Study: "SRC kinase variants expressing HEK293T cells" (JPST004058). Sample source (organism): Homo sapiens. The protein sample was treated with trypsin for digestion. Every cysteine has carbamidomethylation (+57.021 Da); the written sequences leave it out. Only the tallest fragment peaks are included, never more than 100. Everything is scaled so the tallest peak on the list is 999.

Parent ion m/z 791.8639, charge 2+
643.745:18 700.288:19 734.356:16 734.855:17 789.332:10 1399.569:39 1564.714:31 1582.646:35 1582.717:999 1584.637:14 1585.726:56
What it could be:
- DRPAMQLY[Phospho]QPGAR (prob. 0.60)
- none of these (prob. 0.40)
Precursor neutral mass: 1581.713 Da
Annotated peaks:
734.356,y12²⁺
1582.717,precursor
734.855,y12²⁺ M+1